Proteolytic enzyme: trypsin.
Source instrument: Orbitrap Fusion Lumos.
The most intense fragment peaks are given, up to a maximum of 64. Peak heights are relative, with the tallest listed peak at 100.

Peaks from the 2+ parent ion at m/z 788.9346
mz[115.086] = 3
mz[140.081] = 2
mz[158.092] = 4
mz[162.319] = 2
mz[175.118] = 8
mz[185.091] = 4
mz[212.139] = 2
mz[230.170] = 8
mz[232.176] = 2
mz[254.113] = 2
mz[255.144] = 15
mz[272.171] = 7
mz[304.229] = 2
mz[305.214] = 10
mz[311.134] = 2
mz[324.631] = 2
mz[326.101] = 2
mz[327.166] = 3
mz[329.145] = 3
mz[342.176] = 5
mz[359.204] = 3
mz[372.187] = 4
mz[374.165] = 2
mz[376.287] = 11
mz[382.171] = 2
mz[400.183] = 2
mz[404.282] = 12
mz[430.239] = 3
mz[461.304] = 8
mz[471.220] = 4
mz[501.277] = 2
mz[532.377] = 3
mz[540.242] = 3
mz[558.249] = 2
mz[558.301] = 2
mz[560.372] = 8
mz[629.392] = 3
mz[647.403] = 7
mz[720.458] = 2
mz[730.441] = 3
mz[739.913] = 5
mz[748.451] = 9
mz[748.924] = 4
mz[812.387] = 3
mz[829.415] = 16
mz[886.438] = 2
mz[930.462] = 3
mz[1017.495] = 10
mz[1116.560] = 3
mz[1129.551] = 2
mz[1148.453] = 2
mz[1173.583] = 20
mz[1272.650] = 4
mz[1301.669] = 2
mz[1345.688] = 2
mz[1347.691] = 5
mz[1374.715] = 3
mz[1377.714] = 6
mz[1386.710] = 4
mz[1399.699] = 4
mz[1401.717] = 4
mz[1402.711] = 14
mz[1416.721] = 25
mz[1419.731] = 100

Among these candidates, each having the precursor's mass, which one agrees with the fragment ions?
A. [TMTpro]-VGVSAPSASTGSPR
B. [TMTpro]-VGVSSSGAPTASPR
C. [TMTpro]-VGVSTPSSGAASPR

C fits best. Series b and y, matched ions: 11 for A, 12 for B and 16 for C.

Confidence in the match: 99%
Assigned peaks: y1-NH3 (158.09) | y1 (175.12) | y2-NH3 (255.14) | y2 (272.17) | whole tag (305.21) | int. AASP (327.17) | int. PSSG (329.15) | y3-NH3 (342.18) | y3 (359.20) | a1 (376.29) | int. PSSGA (400.18) | b1 (404.28) | y4 (430.24) | b2 (461.30) | int. PSSGAA (471.22) | y5 (501.28) | a3 (532.38) | y6 (558.30) | b3 (560.37) | b4-H2O (629.39) | b4 (647.40) | a5 (720.46) | b5-H2O (730.44) | b5 (748.45) | y9-NH3 (812.39) | y9 (829.42) | y10 (930.46) | y11 (1017.50) | y12 (1116.56) | y13 (1173.58)